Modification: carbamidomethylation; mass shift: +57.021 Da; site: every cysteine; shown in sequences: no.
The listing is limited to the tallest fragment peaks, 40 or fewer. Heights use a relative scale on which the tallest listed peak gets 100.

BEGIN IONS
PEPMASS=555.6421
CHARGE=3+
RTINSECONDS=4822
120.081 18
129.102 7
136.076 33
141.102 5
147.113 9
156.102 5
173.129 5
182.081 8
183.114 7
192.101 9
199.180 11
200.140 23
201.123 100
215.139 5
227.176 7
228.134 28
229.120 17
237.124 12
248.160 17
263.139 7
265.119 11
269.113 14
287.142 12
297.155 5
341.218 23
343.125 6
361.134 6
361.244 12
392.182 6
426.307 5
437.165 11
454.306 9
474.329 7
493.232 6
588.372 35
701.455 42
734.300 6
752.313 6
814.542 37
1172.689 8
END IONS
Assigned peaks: {"y1-H2O": 129.102, "Y immonium": 136.076, "y1": 147.113, "internal LI-CO": 199.180, "internal IN-CO": 200.140, "a2": 201.123, "internal IT": 215.139, "internal LI": 227.176, "internal IN": 228.134, "b2": 229.120, "internal YT-CO": 237.124, "y2": 248.160, "internal YT": 265.119, "internal LIN": 341.218, "internal TGDS": 361.134, "y3": 361.244, "b3": 392.182, "internal YTGD": 437.165, "internal LINI": 454.306, "y4": 474.329, "b4": 493.232, "y5": 588.372, "y6": 701.455, "b7-H2O": 734.300, "b7": 752.313, "y7": 814.542, "y11": 1172.689}
Best candidate: DIYTGDSVLINIITK (99%)
Mods: none | Elemental formula: C75H125N17O25 | Error: +0.7 ppm | Share of listed intensity explained: 82% | Bonds covered: 11 of 14 | From protein: Proteasome subunit beta type (PSYICH_LOCUS8368, A0A9P0GCL9) | Position in protein: 207-221 | Species: Psylliodes chrysocephalus | Stretches of unproven order: D1-I2, G5-S7

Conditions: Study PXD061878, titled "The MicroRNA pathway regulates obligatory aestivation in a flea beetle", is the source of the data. Sample species: Psylliodes chrysocephalus. Recorded for this sample: material: whole body, adult females (pool of 4). Proteins were digested with trypsin. Peptides were fragmented with HCD and the spectra were recorded on Q Exactive.